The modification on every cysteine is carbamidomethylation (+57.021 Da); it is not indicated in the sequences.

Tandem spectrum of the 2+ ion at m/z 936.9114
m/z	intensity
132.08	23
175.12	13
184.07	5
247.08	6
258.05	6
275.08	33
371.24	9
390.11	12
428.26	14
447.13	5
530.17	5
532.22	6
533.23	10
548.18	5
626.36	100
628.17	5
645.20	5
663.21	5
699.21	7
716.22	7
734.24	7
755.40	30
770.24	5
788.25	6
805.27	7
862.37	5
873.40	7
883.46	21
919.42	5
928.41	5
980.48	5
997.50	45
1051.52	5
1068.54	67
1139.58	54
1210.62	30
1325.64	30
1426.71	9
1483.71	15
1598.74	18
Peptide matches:
1) NCDGTDAAANQEPTGPVR [99%]
Formula: C73H117N25O31S; Intensity explained: 86%; Precursor neutral mass: 1871.808 Da
Interpreted peaks:
132.08	23	?
175.12	13	y1
184.07	5	?
247.08	6	a2
258.05	6	b2-NH3
275.08	33	b2
371.24	9	y3
390.11	12	b3
428.26	14	y4
447.13	5	b4
530.17	5	b5-H2O
532.22	6	?
533.23	10	?
548.18	5	b5
626.36	100	y6
628.17	5	?
645.20	5	b6-H2O
663.21	5	b6
699.21	7	?
716.22	7	b7-H2O
734.24	7	b7
755.40	30	y7
770.24	5	?
788.25	6	b8-NH3
805.27	7	b8
862.37	5	?
873.40	7	?
883.46	21	y8
919.42	5	?
928.41	5	?
980.48	5	y9-NH3
997.50	45	y9
1051.52	5	y10-NH3
1068.54	67	y10
1139.58	54	y11
1210.62	30	y12
1325.64	30	y13
1426.71	9	?
1483.71	15	y15
1598.74	18	y16

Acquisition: Proteins were digested with trypsin. Tandem mass spectra were obtained by HCD.